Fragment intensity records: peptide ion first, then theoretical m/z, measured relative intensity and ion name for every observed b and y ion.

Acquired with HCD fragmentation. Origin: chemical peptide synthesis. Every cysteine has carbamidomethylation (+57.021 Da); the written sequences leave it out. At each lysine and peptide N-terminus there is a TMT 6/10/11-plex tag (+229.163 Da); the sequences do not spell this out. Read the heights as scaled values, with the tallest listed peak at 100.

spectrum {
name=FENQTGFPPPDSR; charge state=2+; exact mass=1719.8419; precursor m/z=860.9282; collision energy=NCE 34
# m/z	rel_int	ion
175.1190	6	y1
262.1510	100	y2
377.2386	10	b1
474.2307	2	y4
506.2812	10	b2
571.2834	6	y5
620.3242	6	b3
668.3362	24	y6
748.3827	8	b4
815.4046	2	y7
849.4304	6	b5
872.4261	4	y8
906.4518	16	b6
973.4738	4	y9
1053.5203	33	b7
1101.5323	2	y10
1215.5753	4	y11
1344.6179	4	y12
1459.7056	8	b11
}

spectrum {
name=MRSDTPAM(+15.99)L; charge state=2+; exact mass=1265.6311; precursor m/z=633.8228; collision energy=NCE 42
# m/z	rel_int	ion
132.1019	7	y1
279.1373	8	y2
360.1890	100	b4 2+
410.7129	17	b5 2+
447.2272	3	y4
459.2393	14	b6 2+
494.7578	40	b7 2+
517.3118	3	b2
568.2755	2	b8 2+
604.3438	2	b3
719.3708	27	b4
820.4185	7	b5
917.4712	3	b6
988.5084	9	b7
}

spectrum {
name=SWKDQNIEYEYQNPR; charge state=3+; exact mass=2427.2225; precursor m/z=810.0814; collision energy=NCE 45
# m/z	rel_int	ion
175.1190	94	y1
272.1717	76	y2
317.2022	68	b1
339.1719	8	y5 2+
386.2146	14	y3
430.7733	10	b3 2+
488.2868	100	b4 2+
503.2816	24	b2
514.2732	14	y4
552.3161	26	b5 2+
609.3376	80	b6 2+
665.8796	14	b7 2+
677.3365	38	y5
730.4009	38	b8 2+
806.3792	14	y6
811.9326	5	b9 2+
969.4424	27	y7
975.5664	10	b4
1056.5210	4	y14 2+
1098.4851	20	y8
1211.5691	8	y9
1217.6678	8	b6
1325.6121	5	y10
1453.6707	8	y11
}

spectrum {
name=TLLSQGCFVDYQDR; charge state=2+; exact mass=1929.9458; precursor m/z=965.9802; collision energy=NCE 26
# m/z	rel_int	ion
175.1190	68	y1
290.1459	5	y2
331.2179	40	b1
418.2045	5	y3
444.3019	44	b2
557.3860	44	b3
581.2678	100	y4
644.4180	20	b4
696.2947	12	y5
772.4766	16	b5
795.3632	5	y6
829.4981	10	b6
942.4316	7	y7
}

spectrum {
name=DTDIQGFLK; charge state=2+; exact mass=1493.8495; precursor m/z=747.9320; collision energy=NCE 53
# m/z	rel_int	ion
345.1971	55	b1
376.2757	17	y1
446.2448	15	b2
489.3598	5	y2
561.2718	100	b3
674.3558	5	b4
693.4497	2	y4
802.4144	4	b5
859.4359	2	b6
}

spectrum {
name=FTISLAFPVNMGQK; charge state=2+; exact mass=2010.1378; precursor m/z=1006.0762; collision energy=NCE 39
# m/z	rel_int	ion
376.2757	85	y1
377.2386	54	b1
478.2863	80	b2
504.3343	19	y2
561.3558	49	y3
591.3704	51	b3
678.4024	86	b4
692.3962	31	y4
791.4865	60	b5
806.4392	44	y5
862.5236	100	b6
905.5076	7	y6
1002.5604	99	y7
1009.5920	45	b7
1149.6288	24	y8
1220.6659	18	y9
1333.7500	6	y10
1420.7820	11	y11
}

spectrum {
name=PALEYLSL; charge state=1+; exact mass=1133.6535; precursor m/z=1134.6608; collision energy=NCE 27
# m/z	rel_int	ion
398.2601	22	b2
511.3441	34	b3
640.3867	69	b4
803.4501	73	b5
916.5341	100	b6
1003.5662	44	b7
}

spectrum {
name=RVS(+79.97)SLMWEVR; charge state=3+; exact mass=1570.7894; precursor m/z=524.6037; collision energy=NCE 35
# m/z	rel_int	ion
175.1190	48	y1
193.6393	15	b1 2+
243.1735	4	b2 2+
274.1874	100	y2
295.1583	3	y4 2+
326.6727	7	b3 2+
360.6785	3	y5 2+
370.1887	4	b4 2+
386.2713	2	b1
403.2299	13	y3
426.7307	15	b5 2+
585.2906	5	b7 2+
589.3093	41	y4
649.8120	16	b8 2+
720.3497	32	y5
833.4338	9	y6
920.4658	13	y7
}

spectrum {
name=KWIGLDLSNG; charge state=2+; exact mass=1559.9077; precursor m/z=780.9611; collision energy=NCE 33
# m/z	rel_int	ion
190.0822	4	y2
277.1143	3	y3
390.1983	1	y4
528.8521	9	b5 2+
586.3656	100	b6 2+
587.4281	2	b1
642.9077	25	b7 2+
686.4236	22	b8 2+
743.4451	13	b9 2+
886.5915	4	b3
943.6129	3	b4
1056.6970	2	b5
1171.7240	7	b6
1284.8080	3	b7
1371.8401	1	b8
}

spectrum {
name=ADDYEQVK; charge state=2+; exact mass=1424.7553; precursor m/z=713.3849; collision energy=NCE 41
# m/z	rel_int	ion
301.2073	17	b1
376.2757	63	y1
416.2343	42	b2
475.3441	21	y2
531.2612	100	b3
603.4027	14	y3
694.3245	21	b4
732.4453	7	y4
823.3671	47	b5
895.5087	27	y5
951.4257	50	b6
1010.5356	14	y6
1050.4941	17	b7
1125.5625	6	y7
}

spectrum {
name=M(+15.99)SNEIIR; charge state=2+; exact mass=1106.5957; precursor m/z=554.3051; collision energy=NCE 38
# m/z	rel_int	ion
175.1190	100	y1
288.2030	7	y2
377.2056	6	b1
401.2871	31	y3
530.3297	3	y4
578.2806	4	b3
644.3726	28	y5
707.3232	31	b4
731.4046	36	y6
820.4072	21	b5
933.4913	3	b6
}

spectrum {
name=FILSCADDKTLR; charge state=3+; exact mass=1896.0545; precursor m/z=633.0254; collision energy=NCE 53
# m/z	rel_int	ion
175.1190	72	y1
195.1290	13	y3 2+
288.2030	12	y2
373.7579	5	y4 2+
377.2386	100	b1
389.2507	6	y3
431.2714	1	y5 2+
490.3227	47	b2
603.4067	13	b3
690.4388	4	b4
746.5086	4	y4
861.5355	2	y5
}

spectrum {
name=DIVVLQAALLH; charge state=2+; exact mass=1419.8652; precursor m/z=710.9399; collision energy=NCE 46
# m/z	rel_int	ion
156.0768	100	y1
269.1608	15	y2
345.1971	28	b1
382.2449	1	y3
458.2812	34	b2
557.3496	71	b3
656.4180	89	b4
769.5021	32	b5
897.5607	14	b6
968.5978	9	b7
1039.6349	4	b8
}

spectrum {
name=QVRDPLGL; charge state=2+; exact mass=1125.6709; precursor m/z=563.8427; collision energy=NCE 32
# m/z	rel_int	ion
132.1019	3	y1
189.1234	13	y2
358.2288	8	b1
364.7163	100	b4 2+
399.2602	15	y4
413.2426	3	b5 2+
457.2972	4	b2
469.7847	23	b6 2+
498.2954	17	b7 2+
514.2871	3	y5
613.3983	2	b3
670.3882	3	y6
728.4252	11	b4
769.4567	6	y7
938.5621	2	b6
}